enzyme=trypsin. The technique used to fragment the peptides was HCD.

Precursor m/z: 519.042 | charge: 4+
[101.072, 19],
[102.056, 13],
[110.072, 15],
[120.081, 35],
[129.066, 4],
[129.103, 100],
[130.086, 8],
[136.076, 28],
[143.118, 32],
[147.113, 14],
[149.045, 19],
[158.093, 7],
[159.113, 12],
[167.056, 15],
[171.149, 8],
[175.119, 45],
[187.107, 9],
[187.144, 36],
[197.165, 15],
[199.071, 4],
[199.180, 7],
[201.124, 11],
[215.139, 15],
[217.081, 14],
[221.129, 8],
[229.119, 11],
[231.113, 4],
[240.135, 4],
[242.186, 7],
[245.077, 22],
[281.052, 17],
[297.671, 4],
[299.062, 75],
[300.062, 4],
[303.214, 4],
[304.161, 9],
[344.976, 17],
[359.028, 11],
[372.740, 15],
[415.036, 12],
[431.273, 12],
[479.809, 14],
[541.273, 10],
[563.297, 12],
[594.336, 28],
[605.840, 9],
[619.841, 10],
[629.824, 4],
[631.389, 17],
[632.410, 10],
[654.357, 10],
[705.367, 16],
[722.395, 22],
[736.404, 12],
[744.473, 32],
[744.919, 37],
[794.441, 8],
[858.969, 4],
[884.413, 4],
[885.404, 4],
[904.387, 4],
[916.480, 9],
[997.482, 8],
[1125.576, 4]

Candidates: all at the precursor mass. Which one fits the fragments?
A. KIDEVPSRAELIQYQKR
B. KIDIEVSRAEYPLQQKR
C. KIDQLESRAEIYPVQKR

Answer: A

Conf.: very strong, 99%
Fragment matches: {"175.119": "y(1)", "303.214": "y(2)", "431.273": "y(3)", "594.336": "y(4)", "297.671": "y(4)(2+)", "722.395": "y(5)", "744.919": "y(12)(2+)", "794.441": "y(13)(2+)", "858.969": "y(14)(2+)", "916.480": "y(15)(2+)", "242.186": "b(2)", "1125.576": "b(10)", "563.297": "b(10)(2+)", "619.841": "b(11)(2+)", "158.093": "y(1)-NH3", "705.367": "y(5)-NH3", "736.404": "y(12)-NH3(2+)", "541.273": "int PSRAE", "654.357": "int PSRAEL", "101.072": "immonium Q", "102.056": "immonium E", "136.076": "immonium Y"}